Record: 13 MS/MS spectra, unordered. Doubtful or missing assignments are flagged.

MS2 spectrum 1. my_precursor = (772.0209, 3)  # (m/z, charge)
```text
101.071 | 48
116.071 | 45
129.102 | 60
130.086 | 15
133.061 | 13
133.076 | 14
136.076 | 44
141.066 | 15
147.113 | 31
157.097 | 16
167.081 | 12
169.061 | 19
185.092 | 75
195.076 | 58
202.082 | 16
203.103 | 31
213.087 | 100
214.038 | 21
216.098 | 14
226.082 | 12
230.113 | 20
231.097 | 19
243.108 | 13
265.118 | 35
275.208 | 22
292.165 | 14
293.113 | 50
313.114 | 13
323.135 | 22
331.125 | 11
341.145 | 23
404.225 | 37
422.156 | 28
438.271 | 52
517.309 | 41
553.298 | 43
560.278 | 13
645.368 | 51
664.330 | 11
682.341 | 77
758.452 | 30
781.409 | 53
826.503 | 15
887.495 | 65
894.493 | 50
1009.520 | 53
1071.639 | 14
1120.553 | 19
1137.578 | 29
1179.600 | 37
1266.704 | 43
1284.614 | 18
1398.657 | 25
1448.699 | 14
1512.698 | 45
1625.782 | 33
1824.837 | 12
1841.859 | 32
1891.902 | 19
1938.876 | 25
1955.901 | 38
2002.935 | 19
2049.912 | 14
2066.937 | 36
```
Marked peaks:
* 101.071 = Q immonium
* 116.071 = a1
* 129.102 = y1-H2O
* 130.086 = y1-NH3
* 136.076 = Y immonium
* 147.113 = y1
* 202.082 = internal NS
* 203.103 = a2
* 213.087 = b2-H2O
* 216.098 = internal SQ
* 231.097 = b2
* 243.108 = internal QN
* 275.208 = y2
* 292.165 = internal YK
* 313.114 = internal NSE-H2O
* 331.125 = internal NSE
* 341.145 = b3-H2O
* 438.271 = y3
* 553.298 = y4
* 664.330 = y5-H2O
* 682.341 = y5
* 781.409 = y6
* 894.493 = y7
* 1009.520 = y8
* 1120.553 = y9-NH3
* 1137.578 = y9
* 1284.614 = y10
* 1398.657 = y11
* 1448.699 = y12-CH4SO
* 1512.698 = y12
* 1625.782 = y13
* 1824.837 = y15-NH3
* 1841.859 = y15
* 1891.902 = y16-CH4SO
* 1938.876 = y16-NH3
* 1955.901 = y16
* 2066.937 = y17-NH3
First choice: (ac)-TSQNSELNNM(ox)QDLVEDYKK
Assignment confidence: 0.85
Other possibilities: -
Protein: Keratin, type II cytoskeletal 2 epidermal (KRT2, P35908)

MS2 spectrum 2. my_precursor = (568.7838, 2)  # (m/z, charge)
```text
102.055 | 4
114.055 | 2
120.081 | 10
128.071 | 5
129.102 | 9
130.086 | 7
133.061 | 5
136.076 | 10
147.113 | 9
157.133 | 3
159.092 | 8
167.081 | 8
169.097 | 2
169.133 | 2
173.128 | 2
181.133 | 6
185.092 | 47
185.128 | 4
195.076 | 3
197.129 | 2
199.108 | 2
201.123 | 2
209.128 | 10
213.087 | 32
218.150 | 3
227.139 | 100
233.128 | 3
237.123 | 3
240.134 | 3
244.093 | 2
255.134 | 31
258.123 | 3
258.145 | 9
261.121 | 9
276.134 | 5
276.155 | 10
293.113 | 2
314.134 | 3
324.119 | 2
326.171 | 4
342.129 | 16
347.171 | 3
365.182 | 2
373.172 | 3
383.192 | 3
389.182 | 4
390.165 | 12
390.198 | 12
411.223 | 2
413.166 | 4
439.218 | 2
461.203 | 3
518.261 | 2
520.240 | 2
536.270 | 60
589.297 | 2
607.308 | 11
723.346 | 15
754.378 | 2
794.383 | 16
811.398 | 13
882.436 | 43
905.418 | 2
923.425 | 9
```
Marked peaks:
* 102.055 = E immonium
* 120.081 = F immonium
* 128.071 = a1
* 129.102 = y1-H2O
* 130.086 = y1-NH3
* 136.076 = Y immonium
* 147.113 = y1
* 169.097 = internal AP
* 227.139 = a2
* 233.128 = internal PY-CO
* 237.123 = b2-H2O
* 255.134 = b2
* 258.145 = y2-H2O
* 261.121 = internal PY
* 276.134 = internal AGF
* 276.155 = y2
* 293.113 = internal YE
* 326.171 = b3
* 347.171 = internal AGFA
* 365.182 = b4-H2O
* 383.192 = b4
* 390.165 = internal PYE
* 439.218 = y3
* 461.203 = internal APYE
* 518.261 = y4-H2O
* 536.270 = y4
* 589.297 = y5-H2O
* 607.308 = y5
* 754.378 = y6
* 811.398 = y7
* 882.436 = y8
First choice: (+26)-EVAGFAPYEK
Assignment confidence: 0.85
Other possibilities: -

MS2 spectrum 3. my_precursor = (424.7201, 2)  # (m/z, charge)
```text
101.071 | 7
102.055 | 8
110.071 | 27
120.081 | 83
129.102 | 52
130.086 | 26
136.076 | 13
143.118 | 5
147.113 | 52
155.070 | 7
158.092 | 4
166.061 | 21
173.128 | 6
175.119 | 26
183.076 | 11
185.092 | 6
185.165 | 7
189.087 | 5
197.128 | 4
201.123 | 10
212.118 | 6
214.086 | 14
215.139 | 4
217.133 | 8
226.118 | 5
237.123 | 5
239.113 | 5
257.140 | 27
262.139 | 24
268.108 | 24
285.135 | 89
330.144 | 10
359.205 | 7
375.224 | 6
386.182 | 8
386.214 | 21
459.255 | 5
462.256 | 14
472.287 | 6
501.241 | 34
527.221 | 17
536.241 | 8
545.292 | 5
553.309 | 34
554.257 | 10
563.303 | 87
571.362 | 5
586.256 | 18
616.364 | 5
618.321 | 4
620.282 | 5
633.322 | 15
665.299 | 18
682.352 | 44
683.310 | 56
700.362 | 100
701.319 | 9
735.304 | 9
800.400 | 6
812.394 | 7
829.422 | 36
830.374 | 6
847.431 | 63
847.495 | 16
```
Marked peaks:
* 110.071 = H immonium
* 120.081 = F immonium
* 129.102 = y1-H2O
* 130.086 = y1-NH3
* 147.113 = y1
* 173.128 = internal SL-CO
* 189.087 = internal TS
* 201.123 = internal SL
* 239.113 = internal HT
* 257.140 = a2
* 262.139 = y2
* 285.135 = b2
* 375.224 = y3
* 386.182 = b3
* 462.256 = y4
* 545.292 = y5-H2O
* 563.303 = y5
* 682.352 = y6-H2O
* 683.310 = b6-H2O
* 700.362 = y6
* 701.319 = b6
* 847.431 = precursor
First choice: FHTSLDK as its M+1 isotope
Assignment confidence: 0.99
Other possibilities: -

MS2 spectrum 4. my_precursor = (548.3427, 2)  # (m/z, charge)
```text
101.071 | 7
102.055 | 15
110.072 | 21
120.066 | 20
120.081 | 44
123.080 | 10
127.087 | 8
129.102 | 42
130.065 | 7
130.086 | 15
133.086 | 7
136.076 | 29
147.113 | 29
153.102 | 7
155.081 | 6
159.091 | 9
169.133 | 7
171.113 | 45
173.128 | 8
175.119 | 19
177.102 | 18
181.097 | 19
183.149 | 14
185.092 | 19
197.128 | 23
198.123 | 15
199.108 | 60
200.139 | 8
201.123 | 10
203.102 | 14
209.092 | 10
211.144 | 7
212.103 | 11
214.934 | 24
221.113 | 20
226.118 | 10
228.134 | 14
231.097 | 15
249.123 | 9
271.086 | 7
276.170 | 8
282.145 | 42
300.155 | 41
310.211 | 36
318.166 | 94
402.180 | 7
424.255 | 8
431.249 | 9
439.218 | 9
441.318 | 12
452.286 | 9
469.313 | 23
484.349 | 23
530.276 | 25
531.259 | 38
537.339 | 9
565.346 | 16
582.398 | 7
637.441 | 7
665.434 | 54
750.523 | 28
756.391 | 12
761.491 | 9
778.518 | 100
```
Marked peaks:
* 102.055 = y1-H2O
* 120.066 = y1
* 203.102 = y2-H2O
* 221.113 = y2
* 300.155 = y3-H2O
* 310.211 = internal LPV
* 318.166 = y3
* 424.255 = internal NLPV
* 431.249 = y4
* 441.318 = a4
* 452.286 = b4-NH3
* 469.313 = b4
* 637.441 = a6
* 665.434 = b6
* 750.523 = a7
* 761.491 = b7-NH3
* 778.518 = b7
First choice: KLNLPVLPTT
Assignment confidence: 0.99
Other possibilities: -

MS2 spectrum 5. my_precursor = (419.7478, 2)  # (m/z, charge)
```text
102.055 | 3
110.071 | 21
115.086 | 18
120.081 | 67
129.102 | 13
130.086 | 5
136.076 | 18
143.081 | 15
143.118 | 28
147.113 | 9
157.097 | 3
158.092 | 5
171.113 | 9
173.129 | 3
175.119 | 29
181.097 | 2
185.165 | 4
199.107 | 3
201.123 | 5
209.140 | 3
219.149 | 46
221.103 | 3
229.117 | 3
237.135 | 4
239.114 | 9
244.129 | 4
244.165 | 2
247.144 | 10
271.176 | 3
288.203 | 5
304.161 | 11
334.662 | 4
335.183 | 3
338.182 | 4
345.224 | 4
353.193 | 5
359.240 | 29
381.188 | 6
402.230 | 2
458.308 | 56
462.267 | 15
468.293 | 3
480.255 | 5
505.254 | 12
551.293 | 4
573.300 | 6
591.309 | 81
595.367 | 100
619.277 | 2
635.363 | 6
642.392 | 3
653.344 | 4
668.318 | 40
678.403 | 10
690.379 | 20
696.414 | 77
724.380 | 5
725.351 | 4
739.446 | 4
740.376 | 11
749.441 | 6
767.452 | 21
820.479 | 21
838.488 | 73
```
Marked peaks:
* 110.071 = H immonium
* 115.086 = a2
* 143.081 = b2
* 143.118 = internal VA-CO
* 158.092 = y1-NH3
* 171.113 = internal VA
* 175.119 = y1
* 209.140 = internal HV-CO
* 221.103 = internal TH-H2O
* 237.135 = internal HV
* 239.114 = internal TH
* 244.129 = b3
* 271.176 = y2-NH3
* 288.203 = y2
* 338.182 = internal THV
* 353.193 = a4
* 359.240 = y3
* 381.188 = b4
* 458.308 = y4
* 480.255 = b5
* 551.293 = b6
* 595.367 = y5
* 678.403 = y6-H2O
* 696.414 = y6
* 749.441 = y7-H2O
* 767.452 = y7
* 838.488 = precursor
First choice: AATHVALR
Assignment confidence: 0.99
Other possibilities: -

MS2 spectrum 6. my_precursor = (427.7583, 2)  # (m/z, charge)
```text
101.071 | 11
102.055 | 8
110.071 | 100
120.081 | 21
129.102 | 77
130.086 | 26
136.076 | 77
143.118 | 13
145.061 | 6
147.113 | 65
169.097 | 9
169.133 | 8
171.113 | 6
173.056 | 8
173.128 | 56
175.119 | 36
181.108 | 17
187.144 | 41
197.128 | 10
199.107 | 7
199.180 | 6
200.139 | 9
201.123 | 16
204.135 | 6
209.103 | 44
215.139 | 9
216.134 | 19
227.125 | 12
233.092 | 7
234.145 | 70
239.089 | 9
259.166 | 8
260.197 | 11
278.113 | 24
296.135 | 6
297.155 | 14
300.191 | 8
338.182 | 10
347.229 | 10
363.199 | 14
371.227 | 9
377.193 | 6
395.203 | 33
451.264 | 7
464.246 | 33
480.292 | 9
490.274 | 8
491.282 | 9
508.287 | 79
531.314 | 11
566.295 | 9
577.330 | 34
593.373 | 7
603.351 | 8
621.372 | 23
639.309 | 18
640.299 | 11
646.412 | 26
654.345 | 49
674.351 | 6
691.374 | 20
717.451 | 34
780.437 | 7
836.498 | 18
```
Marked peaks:
* 110.071 = H immonium
* 129.102 = y1-H2O
* 130.086 = y1-NH3
* 147.113 = y1
* 173.128 = internal IS-CO
* 181.108 = a2
* 201.123 = internal IS
* 209.103 = b2
* 216.134 = y2-H2O
* 234.145 = y2
* 296.135 = b3
* 300.191 = internal SVL
* 347.229 = y3
* 371.227 = internal ASVL
* 377.193 = b4-H2O
* 395.203 = b4
* 480.292 = a5
* 490.274 = b5-H2O
* 508.287 = b5
* 593.373 = a6
* 621.372 = b6
* 646.412 = y6
* 717.451 = y7
First choice: HASVLISK
Assignment confidence: 0.99
Other possibilities: -

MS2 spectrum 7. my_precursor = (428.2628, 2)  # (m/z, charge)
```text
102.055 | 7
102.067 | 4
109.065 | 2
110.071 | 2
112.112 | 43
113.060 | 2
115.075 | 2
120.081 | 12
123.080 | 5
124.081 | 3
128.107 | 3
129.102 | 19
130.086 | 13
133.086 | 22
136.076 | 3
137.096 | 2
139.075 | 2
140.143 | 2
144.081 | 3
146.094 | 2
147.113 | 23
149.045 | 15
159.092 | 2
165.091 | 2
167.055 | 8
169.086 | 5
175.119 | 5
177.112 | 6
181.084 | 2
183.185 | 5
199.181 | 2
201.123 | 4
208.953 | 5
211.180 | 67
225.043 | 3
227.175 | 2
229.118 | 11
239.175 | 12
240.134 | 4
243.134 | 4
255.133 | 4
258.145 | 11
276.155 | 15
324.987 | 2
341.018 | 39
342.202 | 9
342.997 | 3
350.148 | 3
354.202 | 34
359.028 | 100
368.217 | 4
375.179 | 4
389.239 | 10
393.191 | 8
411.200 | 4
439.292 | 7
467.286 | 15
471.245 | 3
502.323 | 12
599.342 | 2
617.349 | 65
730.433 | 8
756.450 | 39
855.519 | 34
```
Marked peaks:
* 102.055 = E immonium
* 129.102 = y1-H2O
* 130.086 = y1-NH3
* 147.113 = y1
* 211.180 = a2
* 239.175 = b2
* 258.145 = y2-H2O
* 276.155 = y2
* 342.202 = internal LDL
* 354.202 = b3
* 389.239 = y3
* 439.292 = a4
* 467.286 = b4
* 471.245 = internal DLLE
* 502.323 = y4
* 599.342 = y5-H2O
* 617.349 = y5
* 730.433 = y6
* 855.519 = precursor
First choice: (+26)-VLDLLEK
Assignment confidence: 0.40
Other possibilities: (+26)-VLDLIEK, probability 0.40

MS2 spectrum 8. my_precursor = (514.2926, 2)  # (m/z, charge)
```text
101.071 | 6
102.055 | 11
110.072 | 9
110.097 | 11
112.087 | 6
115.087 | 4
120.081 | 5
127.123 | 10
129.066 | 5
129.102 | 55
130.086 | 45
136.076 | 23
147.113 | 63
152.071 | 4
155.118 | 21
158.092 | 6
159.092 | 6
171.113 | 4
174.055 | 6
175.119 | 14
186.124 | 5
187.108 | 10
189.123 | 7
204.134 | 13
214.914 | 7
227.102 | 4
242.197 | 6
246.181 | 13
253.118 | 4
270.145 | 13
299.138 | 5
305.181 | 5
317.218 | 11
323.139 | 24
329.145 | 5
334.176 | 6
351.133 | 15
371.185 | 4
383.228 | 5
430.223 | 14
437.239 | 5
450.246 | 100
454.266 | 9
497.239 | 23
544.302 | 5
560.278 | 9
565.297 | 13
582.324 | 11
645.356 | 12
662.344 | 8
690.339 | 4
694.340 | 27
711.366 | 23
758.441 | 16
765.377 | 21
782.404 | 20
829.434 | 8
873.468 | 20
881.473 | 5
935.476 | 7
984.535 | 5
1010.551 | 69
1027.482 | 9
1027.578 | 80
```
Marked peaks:
* 101.071 = Q immonium
* 102.055 = E immonium
* 127.123 = a1
* 129.102 = y1-H2O
* 130.086 = y1-NH3
* 147.113 = y1
* 155.118 = b1
* 246.181 = y2
* 253.118 = b2-NH3
* 270.145 = b2
* 317.218 = y3
* 329.145 = internal AQE
* 383.228 = b3
* 437.239 = y8++
* 454.266 = b4
* 565.297 = b5-NH3
* 582.324 = b5
* 645.356 = y6
* 694.340 = b6-NH3
* 711.366 = b6
* 758.441 = y7
* 765.377 = b7-NH3
* 782.404 = b7
* 873.468 = y8
* 881.473 = b8
* 1027.578 = precursor
First choice: (+26)-KDIAQEAVK
Assignment confidence: 0.90
Other possibilities: -

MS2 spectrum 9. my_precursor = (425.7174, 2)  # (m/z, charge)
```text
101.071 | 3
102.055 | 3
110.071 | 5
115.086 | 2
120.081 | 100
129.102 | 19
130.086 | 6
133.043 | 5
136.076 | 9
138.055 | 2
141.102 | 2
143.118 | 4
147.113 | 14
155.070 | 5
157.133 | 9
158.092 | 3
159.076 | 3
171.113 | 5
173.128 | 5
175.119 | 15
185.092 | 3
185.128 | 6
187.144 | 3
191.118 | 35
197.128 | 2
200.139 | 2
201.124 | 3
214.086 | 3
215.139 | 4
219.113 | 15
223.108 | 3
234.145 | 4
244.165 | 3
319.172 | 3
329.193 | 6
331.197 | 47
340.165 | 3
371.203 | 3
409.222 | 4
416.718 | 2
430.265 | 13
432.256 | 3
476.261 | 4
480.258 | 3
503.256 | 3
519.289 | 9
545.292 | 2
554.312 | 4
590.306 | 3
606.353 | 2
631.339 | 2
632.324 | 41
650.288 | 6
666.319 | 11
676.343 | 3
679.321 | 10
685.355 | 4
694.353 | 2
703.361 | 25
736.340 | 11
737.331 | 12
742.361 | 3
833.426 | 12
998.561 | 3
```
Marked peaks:
* 133.043 = C(cam) immonium
* 143.118 = a2
* 158.092 = y1-NH3
* 171.113 = b2
* 175.119 = y1
* 319.172 = y3
* 340.165 = y6++
* 432.256 = y4
* 519.289 = y5
* 679.321 = y6
* 736.340 = y7
First choice: LGC(cam)SLSGR as its M+1 isotope
Assignment confidence: 0.90
Other possibilities: -
Probable second peptide in the scan: FASDVPSK, charge 2, m/z 425.72; its peaks: y1 147.113, b2 219.113, y2 234.145, y3 331.197, y4 430.265, y5 545.292, y6 632.324, y7 703.361

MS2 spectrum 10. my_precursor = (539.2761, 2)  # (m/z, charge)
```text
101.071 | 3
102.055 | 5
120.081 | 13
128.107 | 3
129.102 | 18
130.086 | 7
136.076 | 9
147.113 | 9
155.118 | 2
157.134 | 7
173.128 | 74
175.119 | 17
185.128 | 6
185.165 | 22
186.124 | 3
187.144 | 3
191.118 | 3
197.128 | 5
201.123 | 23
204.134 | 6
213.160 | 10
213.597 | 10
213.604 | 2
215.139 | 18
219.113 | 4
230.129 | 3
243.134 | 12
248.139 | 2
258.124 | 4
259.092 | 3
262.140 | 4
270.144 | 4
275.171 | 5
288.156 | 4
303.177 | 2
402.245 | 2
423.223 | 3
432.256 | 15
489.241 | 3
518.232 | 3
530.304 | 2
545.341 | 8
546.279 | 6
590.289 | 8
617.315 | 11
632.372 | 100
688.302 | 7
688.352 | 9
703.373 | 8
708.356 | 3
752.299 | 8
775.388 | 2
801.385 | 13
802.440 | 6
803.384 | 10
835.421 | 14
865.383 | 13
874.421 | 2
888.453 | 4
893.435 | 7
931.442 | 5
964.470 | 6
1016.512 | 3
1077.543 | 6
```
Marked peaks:
* 102.055 = E immonium
* 129.102 = y1-H2O
* 130.086 = y1-NH3
* 147.113 = y1
* 186.124 = y2-H2O
* 204.134 = y2
* 275.171 = y3
* 590.289 = y5
* 775.388 = a5
* 803.384 = b5
* 874.421 = b6
* 931.442 = b7
* 1077.543 = precursor
First choice: RIW(diox)WEAGK
Assignment confidence: 0.35
Other possibilities: -

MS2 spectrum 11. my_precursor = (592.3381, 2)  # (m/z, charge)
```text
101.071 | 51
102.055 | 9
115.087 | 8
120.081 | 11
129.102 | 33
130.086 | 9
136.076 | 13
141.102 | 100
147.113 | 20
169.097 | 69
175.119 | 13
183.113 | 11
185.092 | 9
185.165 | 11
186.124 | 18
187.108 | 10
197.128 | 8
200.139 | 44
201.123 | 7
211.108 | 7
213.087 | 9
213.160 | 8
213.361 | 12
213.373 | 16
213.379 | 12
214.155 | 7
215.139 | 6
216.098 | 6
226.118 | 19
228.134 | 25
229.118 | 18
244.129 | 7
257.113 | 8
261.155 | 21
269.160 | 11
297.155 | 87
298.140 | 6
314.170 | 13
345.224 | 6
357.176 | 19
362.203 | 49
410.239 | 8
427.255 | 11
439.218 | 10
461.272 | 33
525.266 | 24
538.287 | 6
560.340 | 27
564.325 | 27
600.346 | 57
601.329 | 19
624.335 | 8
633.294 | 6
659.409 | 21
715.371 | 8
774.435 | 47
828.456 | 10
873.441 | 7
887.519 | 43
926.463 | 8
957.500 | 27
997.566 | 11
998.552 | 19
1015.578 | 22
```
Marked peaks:
* 101.071 = Q immonium
* 129.102 = y1-H2O
* 130.086 = y1-NH3
* 141.102 = a2
* 147.113 = y1
* 169.097 = b2
* 183.113 = internal VT-H2O
* 201.123 = internal VT
* 216.098 = internal TN
* 229.118 = internal LD
* 244.129 = y2-NH3
* 261.155 = y2
* 269.160 = a3
* 297.155 = b3
* 314.170 = internal DVV
* 357.176 = internal QLD
* 362.203 = y3
* 410.239 = b4
* 427.255 = internal LDVV
* 461.272 = y4
* 525.266 = b5
* 560.340 = y5
* 624.335 = b6
* 659.409 = y6
* 774.435 = y7
* 887.519 = y8
* 997.566 = y9-H2O
* 998.552 = y9-NH3
* 1015.578 = y9
First choice: (+26)-AAQLDVVVTNK
Assignment confidence: 0.85
Other possibilities: -

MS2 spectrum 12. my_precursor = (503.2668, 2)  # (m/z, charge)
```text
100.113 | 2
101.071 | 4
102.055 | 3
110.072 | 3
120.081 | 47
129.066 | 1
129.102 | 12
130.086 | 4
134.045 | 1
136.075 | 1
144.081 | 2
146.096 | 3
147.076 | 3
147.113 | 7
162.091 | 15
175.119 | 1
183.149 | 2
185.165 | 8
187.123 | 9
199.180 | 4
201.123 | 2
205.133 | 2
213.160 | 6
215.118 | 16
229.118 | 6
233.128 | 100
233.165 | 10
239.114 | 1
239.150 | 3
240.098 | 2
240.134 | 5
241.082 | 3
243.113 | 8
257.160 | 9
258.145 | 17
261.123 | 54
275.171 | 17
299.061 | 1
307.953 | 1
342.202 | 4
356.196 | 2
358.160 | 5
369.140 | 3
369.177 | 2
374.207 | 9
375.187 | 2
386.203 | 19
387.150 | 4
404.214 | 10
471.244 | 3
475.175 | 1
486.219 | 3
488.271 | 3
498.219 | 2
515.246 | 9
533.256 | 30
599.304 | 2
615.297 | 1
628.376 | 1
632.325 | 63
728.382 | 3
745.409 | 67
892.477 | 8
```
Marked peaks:
* 101.071 = Q immonium
* 102.055 = E immonium
* 120.081 = F immonium
* 129.102 = y1-H2O
* 130.086 = y1-NH3
* 147.113 = y1
* 185.165 = internal LV-CO
* 201.123 = internal VE-CO
* 213.160 = internal LV
* 229.118 = internal VE
* 233.128 = a2
* 243.113 = b2-H2O
* 257.160 = y2-H2O
* 258.145 = y2-NH3
* 261.123 = b2
* 275.171 = y2
* 342.202 = internal LVE
* 356.196 = b3-H2O
* 358.160 = internal VEE
* 369.140 = internal EEQ-H2O
* 374.207 = b3
* 386.203 = y3-H2O
* 387.150 = internal EEQ
* 404.214 = y3
* 471.244 = internal LVEE
* 486.219 = internal VEEQ
* 515.246 = y4-H2O
* 533.256 = y4
* 615.297 = y5-NH3
* 632.325 = y5
* 728.382 = y6-NH3
* 745.409 = y6
* 892.477 = y7
First choice: (ac)-AFLVEEQK
Assignment confidence: 0.80
Other possibilities: -

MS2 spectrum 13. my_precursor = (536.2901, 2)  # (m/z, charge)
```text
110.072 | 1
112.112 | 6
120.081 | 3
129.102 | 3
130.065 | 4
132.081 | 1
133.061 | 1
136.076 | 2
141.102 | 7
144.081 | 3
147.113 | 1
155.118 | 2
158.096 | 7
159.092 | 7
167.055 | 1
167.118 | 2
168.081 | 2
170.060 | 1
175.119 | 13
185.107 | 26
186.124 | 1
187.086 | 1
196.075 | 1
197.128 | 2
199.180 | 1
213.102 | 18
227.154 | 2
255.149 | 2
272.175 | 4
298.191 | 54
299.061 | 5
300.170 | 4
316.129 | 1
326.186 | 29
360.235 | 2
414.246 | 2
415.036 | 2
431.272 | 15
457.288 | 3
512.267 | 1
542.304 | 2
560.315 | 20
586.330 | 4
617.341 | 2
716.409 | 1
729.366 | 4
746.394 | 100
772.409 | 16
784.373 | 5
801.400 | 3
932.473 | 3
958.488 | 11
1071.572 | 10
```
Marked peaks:
* 112.112 = a1
* 159.092 = W immonium
* 175.119 = y1
* 186.124 = internal GK
* 298.191 = a2
* 316.129 = internal WE
* 326.186 = b2
* 360.235 = y3
* 414.246 = y4-NH3
* 431.272 = y4
* 512.267 = b3
* 542.304 = y5-H2O
* 560.315 = y5
* 729.366 = y6-NH3
* 746.394 = y6
* 932.473 = y7
* 1071.572 = precursor
First choice: (+26)-IWWEAGKR
Assignment confidence: 0.80
Other possibilities: -

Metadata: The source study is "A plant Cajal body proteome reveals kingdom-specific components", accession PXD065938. This one is from Nicotiana benthamiana. Protein digestion was performed with trypsin. Peaks come from MaxQuant's processed lists, in which most multiply charged fragments are given as 1+.